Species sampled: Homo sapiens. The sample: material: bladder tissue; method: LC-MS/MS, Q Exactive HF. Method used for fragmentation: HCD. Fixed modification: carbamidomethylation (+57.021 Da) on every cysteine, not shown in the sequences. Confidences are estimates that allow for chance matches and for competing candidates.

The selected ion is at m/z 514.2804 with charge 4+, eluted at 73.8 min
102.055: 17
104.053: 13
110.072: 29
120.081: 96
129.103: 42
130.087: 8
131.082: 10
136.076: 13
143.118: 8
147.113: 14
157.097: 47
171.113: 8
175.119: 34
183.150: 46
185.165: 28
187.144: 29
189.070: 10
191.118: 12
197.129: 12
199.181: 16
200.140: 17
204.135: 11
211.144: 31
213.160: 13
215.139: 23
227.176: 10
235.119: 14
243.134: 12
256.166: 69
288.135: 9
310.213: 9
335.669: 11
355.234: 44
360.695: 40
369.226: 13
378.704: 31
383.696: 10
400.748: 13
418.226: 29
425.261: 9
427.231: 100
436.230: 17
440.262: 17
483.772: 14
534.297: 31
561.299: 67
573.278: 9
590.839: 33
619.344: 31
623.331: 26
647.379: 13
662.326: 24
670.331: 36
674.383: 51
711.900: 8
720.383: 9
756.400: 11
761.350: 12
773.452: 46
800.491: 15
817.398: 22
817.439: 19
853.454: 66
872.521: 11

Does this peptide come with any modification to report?
The answer is no.

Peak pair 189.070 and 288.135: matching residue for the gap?
The residue mass of valine (V) is 99.068, which matches the gap of 99.065.

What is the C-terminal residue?
That is arginine (R).

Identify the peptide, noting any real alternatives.
MGVSSGLELLTLPHGHHLR
Posterior probability: 99%
Could also be: none

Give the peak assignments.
[(427.231, "y7++"), (853.454, "y7"), (175.119, "y1"), (590.839, "y10++"), (378.704, "y6++"), (534.297, "y9++"), (619.344, "y5"), (110.072, "imm H"), (102.055, "imm E"), (483.772, "y8++"), (104.053, "imm M"), (647.379, "y11++"), (761.350, "b8"), (756.400, "y6"), (189.070, "b2"), (425.261, "y3"), (288.135, "b3"), (711.900, "y12++")]

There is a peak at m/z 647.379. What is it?
m/z: 647.379 | Ion: y11++ | Description: the last 11 residues (LLTLPHGHHLR), charge 2+